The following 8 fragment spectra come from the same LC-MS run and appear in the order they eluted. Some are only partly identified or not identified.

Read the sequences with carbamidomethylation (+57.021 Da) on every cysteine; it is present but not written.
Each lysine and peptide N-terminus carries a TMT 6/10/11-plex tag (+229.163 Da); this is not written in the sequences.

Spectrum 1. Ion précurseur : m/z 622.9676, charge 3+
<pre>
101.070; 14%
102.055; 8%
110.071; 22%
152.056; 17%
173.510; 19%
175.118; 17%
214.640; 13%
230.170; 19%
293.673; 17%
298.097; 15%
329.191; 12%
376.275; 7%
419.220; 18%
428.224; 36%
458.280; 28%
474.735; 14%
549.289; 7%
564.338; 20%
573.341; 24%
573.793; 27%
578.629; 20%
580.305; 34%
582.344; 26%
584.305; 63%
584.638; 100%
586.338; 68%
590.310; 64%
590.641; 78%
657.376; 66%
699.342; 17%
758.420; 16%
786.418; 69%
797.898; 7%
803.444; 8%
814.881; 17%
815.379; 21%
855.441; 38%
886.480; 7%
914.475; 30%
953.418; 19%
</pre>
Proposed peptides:
1. EVQAEQPSSSS[Phospho]PRR - tentative
2. EVQAEQPS[Phospho]SSSPRR - doubtful
3. EVQAEQPSSS[Phospho]SPRR - doubtful
4. EVQAEQPSS[Phospho]SSPRR - doubtful
The peaks do not settle the modification site.
Taxon: Homo sapiens
Neutral mass: 1865.881 Da
What each peak is under the best match:
| m/z | ion |
|---|---|
| 101.070 | Q immonium |
| 102.055 | E immonium |
| 175.118 | y1 |
| 214.640 | y3(2+) |
| 230.170 | cleaved tag |
| 428.224 | y8-H3PO4(2+) |
| 458.280 | b2 |
| 586.338 | b3 |
| 590.310 | parent-H3PO4(3+) |
| 590.641 | parent-H3PO4(3+)+i |
| 657.376 | b4 |
| 758.420 | a5 |
| 786.418 | b5 |
| 797.898 | b13-H3PO4(2+) |
| 855.441 | y8-H3PO4 |
| 886.480 | a6 |
| 914.475 | b6 |
| 953.418 | y8 |

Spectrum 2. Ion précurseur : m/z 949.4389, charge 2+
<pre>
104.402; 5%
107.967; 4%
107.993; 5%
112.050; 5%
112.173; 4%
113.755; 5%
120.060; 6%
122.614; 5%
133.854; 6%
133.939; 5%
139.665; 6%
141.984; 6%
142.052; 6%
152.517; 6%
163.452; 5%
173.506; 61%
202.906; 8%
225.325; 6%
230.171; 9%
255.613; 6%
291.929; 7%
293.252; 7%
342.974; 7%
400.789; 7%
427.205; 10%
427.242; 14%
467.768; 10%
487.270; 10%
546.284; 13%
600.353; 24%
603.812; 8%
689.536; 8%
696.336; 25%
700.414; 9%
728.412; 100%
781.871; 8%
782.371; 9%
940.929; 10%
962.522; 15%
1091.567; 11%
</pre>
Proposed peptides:
1. EQLQPHENGEGNSET - confident
Taxon: Homo sapiens
Neutral mass: 1896.863 Da
What each peak is:
| m/z | ion |
|---|---|
| 230.171 | cleaved tag |
| 487.270 | b2 |
| 546.284 | b7(2+) |
| 600.353 | b3 |
| 696.336 | b10(2+) |
| 700.414 | a4 |
| 728.412 | b4 |
| 781.871 | b12(2+) |
| 782.371 | b12(2+)+i |
| 940.929 | parent-NH3(2+) |
| 962.522 | b6 |
| 1091.567 | b7 |

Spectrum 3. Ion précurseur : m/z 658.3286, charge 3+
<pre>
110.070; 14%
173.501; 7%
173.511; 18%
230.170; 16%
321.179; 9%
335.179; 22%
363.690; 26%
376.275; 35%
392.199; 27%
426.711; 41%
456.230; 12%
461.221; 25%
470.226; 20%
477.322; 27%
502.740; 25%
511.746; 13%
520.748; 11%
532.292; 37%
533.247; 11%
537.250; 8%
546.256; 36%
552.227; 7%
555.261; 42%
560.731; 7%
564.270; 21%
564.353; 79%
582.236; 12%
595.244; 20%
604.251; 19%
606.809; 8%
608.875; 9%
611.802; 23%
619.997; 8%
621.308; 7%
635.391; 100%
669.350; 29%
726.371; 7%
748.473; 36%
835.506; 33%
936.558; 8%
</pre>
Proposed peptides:
1. SSQHGGS[Phospho]STSLASTK - fairly confident
2. SSQHGGSS[Phospho]TSLASTK - doubtful
The peaks do not settle the modification site.
Taxon: Homo sapiens
Neutral mass: 1971.964 Da
What each peak is under the best match:
| m/z | ion |
|---|---|
| 110.070 | H immonium |
| 230.170 | cleaved tag |
| 335.179 | b4(2+) |
| 363.690 | b5(2+) |
| 376.275 | y1 |
| 392.199 | b6(2+) |
| 426.711 | b7-H3PO4(2+) |
| 470.226 | b8-H3PO4(2+) |
| 477.322 | y2 |
| 520.748 | b9-H3PO4(2+) |
| 532.292 | b3 |
| 560.731 | b9-H2O(2+) |
| 564.270 | b10-H3PO4(2+) |
| 564.353 | y3 |
| 604.251 | b10-H2O(2+) |
| 635.391 | y4 |
| 669.350 | b4 |
| 726.371 | b5 |
| 748.473 | y5 |
| 835.506 | y6 |
| 936.558 | y7 |

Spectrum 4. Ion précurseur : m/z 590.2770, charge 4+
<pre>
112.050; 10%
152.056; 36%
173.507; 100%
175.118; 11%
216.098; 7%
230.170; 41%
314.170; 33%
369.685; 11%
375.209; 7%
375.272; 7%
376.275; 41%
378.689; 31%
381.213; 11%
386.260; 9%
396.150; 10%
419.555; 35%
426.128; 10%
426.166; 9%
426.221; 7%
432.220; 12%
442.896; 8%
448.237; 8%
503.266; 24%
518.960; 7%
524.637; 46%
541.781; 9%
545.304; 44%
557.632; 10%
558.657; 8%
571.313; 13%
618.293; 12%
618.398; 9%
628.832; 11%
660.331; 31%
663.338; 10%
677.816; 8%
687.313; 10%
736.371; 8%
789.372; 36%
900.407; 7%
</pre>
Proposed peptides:
1. GTDDS[Phospho]PKDSQEDLQER - confident
Neutral mass: 2357.079 Da
What each peak is:
| m/z | ion |
|---|---|
| 175.118 | y1 |
| 230.170 | cleaved tag |
| 432.220 | y3 |
| 503.266 | b3 |
| 545.304 | y4 |
| 571.313 | b7-H3PO4(2+) |
| 618.293 | b4 |
| 628.832 | b8-H3PO4(2+) |
| 660.331 | y5 |
| 677.816 | b8(2+) |
| 687.313 | b5-H3PO4 |
| 736.371 | b10-H3PO4(2+) |
| 789.372 | y6 |
| 900.407 | y7-NH3 |

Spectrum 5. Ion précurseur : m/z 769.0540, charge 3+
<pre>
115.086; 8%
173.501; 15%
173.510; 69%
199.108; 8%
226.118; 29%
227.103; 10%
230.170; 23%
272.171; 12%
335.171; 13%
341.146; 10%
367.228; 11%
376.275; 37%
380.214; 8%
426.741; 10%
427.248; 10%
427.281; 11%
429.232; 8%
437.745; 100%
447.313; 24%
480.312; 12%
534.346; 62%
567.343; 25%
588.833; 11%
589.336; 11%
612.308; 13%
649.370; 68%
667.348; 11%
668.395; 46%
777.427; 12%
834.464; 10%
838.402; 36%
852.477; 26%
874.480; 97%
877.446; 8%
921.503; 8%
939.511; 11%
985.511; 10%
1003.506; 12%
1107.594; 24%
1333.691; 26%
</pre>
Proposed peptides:
1. HLSTPSSVS[Phospho]PEPQDSAK - fairly confident
Taxon: Homo sapiens
Neutral mass: 2304.140 Da
What each peak is:
| m/z | ion |
|---|---|
| 199.108 | int. TP |
| 226.118 | int. PQ |
| 227.103 | int. PE |
| 230.170 | cleaved tag |
| 341.146 | int. PQD |
| 367.228 | b1 |
| 376.275 | y1 |
| 380.214 | y5-H2O(2+) |
| 426.741 | b6(2+) |
| 429.232 | y6-NH3(2+) |
| 437.745 | y6(2+) |
| 447.313 | y2 |
| 480.312 | b2 |
| 534.346 | y3 |
| 567.343 | b3 |
| 649.370 | y4 |
| 667.348 | b11-H3PO4(2+) |
| 668.395 | b4 |
| 777.427 | y5 |
| 834.464 | b6-H2O |
| 852.477 | b6 |
| 874.480 | y6 |
| 921.503 | b7-H2O |
| 939.511 | b7 |
| 985.511 | y7-H2O |
| 1107.594 | b9-H3PO4 |
| 1333.691 | b11-H3PO4 |

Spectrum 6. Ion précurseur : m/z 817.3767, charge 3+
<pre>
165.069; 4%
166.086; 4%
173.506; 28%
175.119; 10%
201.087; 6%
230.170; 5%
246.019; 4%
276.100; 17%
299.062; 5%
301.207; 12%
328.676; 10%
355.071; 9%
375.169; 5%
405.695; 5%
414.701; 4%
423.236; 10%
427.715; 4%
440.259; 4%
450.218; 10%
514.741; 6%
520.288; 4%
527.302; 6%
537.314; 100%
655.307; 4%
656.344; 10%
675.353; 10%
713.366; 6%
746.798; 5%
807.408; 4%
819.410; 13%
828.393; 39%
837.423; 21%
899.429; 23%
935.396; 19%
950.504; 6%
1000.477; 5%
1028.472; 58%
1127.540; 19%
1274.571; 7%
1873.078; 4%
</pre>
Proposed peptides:
1. APEEGDAEVM[Oxidation]QLGSSS[Phospho]PPPAR - leaning
2. APEEGDAEVM[Oxidation]QLGSS[Phospho]SPPPAR - doubtful
3. APEEGDAEVM[Oxidation]QLGS[Phospho]SSPPPAR - doubtful
The peaks do not settle the modification site.
Taxon: Homo sapiens
Neutral mass: 2449.108 Da
What each peak is under the best match:
| m/z | ion |
|---|---|
| 175.119 | y1 |
| 201.087 | int. AE |
| 230.170 | cleaved tag |
| 276.100 | int. M[Oxidation]Q |
| 301.207 | b1 |
| 375.169 | int. VM[Oxidation]Q |
| 423.236 | y4-NH3 |
| 440.259 | y4 |
| 520.288 | y5-NH3 |
| 527.302 | b3 |
| 537.314 | y5 |
| 656.344 | b4 |
| 713.366 | b5 |
| 828.393 | b6 |
| 837.423 | y9-H3PO4 |
| 899.429 | b7 |
| 935.396 | y9 |
| 950.504 | y10-H3PO4 |
| 1000.477 | a8 |
| 1028.472 | b8 |
| 1127.540 | b9 |
| 1274.571 | b10 |

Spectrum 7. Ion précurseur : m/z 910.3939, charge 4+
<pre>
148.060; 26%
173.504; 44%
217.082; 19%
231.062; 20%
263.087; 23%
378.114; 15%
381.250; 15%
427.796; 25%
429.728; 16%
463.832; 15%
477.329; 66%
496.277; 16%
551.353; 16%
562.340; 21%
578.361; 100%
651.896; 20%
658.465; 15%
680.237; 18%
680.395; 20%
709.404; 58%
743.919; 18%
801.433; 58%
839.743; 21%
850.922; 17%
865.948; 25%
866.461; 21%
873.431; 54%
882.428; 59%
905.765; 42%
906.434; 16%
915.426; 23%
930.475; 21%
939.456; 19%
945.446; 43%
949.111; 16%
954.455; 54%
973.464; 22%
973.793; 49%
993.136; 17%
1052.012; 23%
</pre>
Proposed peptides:
1. AKPVVSDFDS[Phospho]DEEQDEREQSEGSGTDDE - fairly confident
Taxon: Homo sapiens
Neutral mass: 3637.546 Da
What each peak is:
| m/z | ion |
|---|---|
| 148.060 | y1 |
| 217.082 | int. SE |
| 231.062 | int. DD |
| 263.087 | y2 |
| 378.114 | y3 |
| 427.796 | b4(2+) |
| 477.329 | b5(2+) |
| 578.361 | b7(2+) |
| 651.896 | b8(2+) |
| 658.465 | b2 |
| 680.237 | y7 |
| 709.404 | b9(2+) |
| 743.919 | b10-H3PO4(2+) |
| 801.433 | b11-H3PO4(2+) |
| 865.948 | b12-H3PO4(2+) |
| 906.434 | b12-NH3(2+) |
| 930.475 | b13-H3PO4(2+) |
| 1052.012 | b15-H3PO4(2+) |

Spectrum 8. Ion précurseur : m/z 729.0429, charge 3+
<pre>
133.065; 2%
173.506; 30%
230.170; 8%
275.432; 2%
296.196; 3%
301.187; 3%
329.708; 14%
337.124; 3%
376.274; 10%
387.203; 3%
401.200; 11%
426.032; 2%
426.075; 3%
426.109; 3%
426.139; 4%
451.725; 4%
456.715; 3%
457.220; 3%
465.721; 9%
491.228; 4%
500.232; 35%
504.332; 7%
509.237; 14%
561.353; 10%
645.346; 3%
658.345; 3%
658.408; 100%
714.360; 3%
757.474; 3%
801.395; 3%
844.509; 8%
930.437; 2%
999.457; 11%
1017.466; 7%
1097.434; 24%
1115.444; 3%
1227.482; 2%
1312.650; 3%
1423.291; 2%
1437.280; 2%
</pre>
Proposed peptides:
1. ASEGAS[Phospho]SESLLSVPGQK - leaning
2. ASEGASS[Phospho]ESLLSVPGQK - doubtful
The peaks do not settle the modification site.
Taxon: Homo sapiens
Neutral mass: 2184.107 Da
What each peak is under the best match:
| m/z | ion |
|---|---|
| 230.170 | cleaved tag |
| 329.708 | y4(2+) |
| 376.274 | y1 |
| 504.332 | y2 |
| 561.353 | y3 |
| 645.346 | b5 |
| 658.408 | y4 |
| 714.360 | b6-H3PO4 |
| 757.474 | y5 |
| 801.395 | b7-H3PO4 |
| 844.509 | y6 |
| 930.437 | b8-H3PO4 |
| 1017.466 | b9-H3PO4 |
| 1097.434 | b9-H2O |
| 1115.444 | b9 |

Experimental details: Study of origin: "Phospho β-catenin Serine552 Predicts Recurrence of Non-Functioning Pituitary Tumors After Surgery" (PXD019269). The material is from Homo sapiens. Sample details: material: pituitary tumour tissue; clinical group: non-functioning pituitary tumour; extract: TiO2 phosphopeptide enrichment; tmt channels: non-invasive/non-recurrent (126), invasive (127, 129), recurrent (130); fraction: bRPLC fraction 1. Digestion protease: trypsin. Instrument: LTQ Orbitrap, HCD.